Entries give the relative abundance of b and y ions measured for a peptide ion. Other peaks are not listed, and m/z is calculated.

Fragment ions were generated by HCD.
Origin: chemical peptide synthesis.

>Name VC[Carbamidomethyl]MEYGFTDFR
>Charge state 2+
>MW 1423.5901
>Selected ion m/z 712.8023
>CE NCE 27
m/z       Height    Annotation
-----------------------------
175.119   19.24     y(1)
260.106   68.12     b(2)
322.187   37.28     y(2)
391.147   18.05     b(3)
520.189   6.64      b(4)
538.262   7.10      y(4)
663.268   9.83      y(10)++
685.330   7.42      y(5)
742.352   76.27     y(6)
905.415   67.68     y(7)
1034.458  53.08     y(8)
1165.498  100.00    y(9)
$$$$

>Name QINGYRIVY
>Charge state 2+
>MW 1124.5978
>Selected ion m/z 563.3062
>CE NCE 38
m/z       Height    Annotation
-----------------------------
182.081   58.40     y(1)
242.150   5.46      b(2)
281.150   5.28      y(2)
472.769   3.27      b(8)++
550.335   10.93     y(4)
713.398   10.97     y(5)
732.379   5.27      b(6)
770.420   34.86     y(6)
884.462   100.00    y(7)
997.547   9.54      y(8)
$$$$

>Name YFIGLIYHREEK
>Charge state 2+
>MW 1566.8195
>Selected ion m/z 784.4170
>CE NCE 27
m/z       Height    Annotation
-----------------------------
147.113   2.95      y(1)
276.155   10.25     y(2)
311.139   80.57     b(2)
405.198   3.00      y(3)
424.223   7.54      b(3)
431.214   2.44      y(6)++
481.245   28.74     b(4)
487.756   5.79      y(7)++
544.298   5.33      y(8)++
561.299   20.70     y(4)
572.809   45.14     y(9)++
582.322   3.53      b(9)++
594.329   27.59     b(5)
629.351   100.00    y(10)++
646.843   7.43      b(10)++
698.358   36.13     y(5)
702.885   29.30     y(11)++
707.413   10.75     b(6)
711.364   39.23     b(11)++
861.421   83.45     y(6)
870.476   3.47      b(7)
974.505   63.62     y(7)
1007.535  6.73      b(8)
1087.589  17.55     y(8)
1144.611  77.54     y(9)
1163.636  4.08      b(9)
1257.695  36.50     y(10)
1292.679  11.71     b(10)
$$$$

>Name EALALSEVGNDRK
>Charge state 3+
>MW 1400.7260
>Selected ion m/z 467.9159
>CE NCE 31
m/z       Height    Annotation
-----------------------------
147.113   18.65     y(1)
201.087   18.10     b(2)
295.156   3.67      y(5)++
303.214   13.05     y(2)
314.171   5.66      b(3)
344.690   20.56     y(6)++
409.212   19.15     y(7)++
418.241   4.02      y(3)
452.728   99.41     y(8)++
509.270   100.00    y(9)++
532.284   5.09      y(4)
544.788   91.65     y(10)++
585.324   17.61     b(6)
589.305   61.43     y(5)
601.330   23.89     y(11)++
688.374   45.61     y(6)
817.416   17.33     y(7)
904.448   37.96     y(8)
1017.532  6.02      y(9)
$$$$